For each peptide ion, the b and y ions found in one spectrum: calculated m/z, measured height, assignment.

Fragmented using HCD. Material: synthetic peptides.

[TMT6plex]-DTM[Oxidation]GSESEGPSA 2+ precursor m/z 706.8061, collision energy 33
177.087 17.0 [y2]
274.140 100.0 [y3]
331.161 46.0 [y4]
345.197 14.0 [b1]
446.245 9.0 [b2]
460.204 4.0 [y5]
547.236 3.0 [y6]
593.280 11.0 [b3]
650.302 11.0 [b4]
737.334 14.0 [b5]
866.376 27.0 [b6]
953.408 16.0 [b7]
1082.451 29.0 [b8]
1139.472 30.0 [b9]

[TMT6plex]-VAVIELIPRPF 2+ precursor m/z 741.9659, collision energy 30
263.139 1.0 [y2]
329.239 3.0 [b1]
400.276 2.0 [b2]
499.344 2.0 [b3]
516.293 2.0 [y4]
610.900 4.0 [b9²⁺]
741.471 6.0 [b5]
742.461 100.0 [y6]
854.555 2.0 [b6]
871.504 1.0 [y7]
967.639 2.0 [b7]
984.588 1.0 [y8]
1083.656 1.0 [y9]
1154.693 3.0 [y10]

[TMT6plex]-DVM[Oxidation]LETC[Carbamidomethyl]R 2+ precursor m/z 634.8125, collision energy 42
175.119 76.0 [y1]
335.150 20.0 [y2]
345.197 100.0 [b1]
436.197 48.0 [y3]
444.266 50.0 [b2]
565.240 10.0 [y4]
591.301 14.0 [b3]
678.324 17.0 [y5]
833.428 5.0 [b5]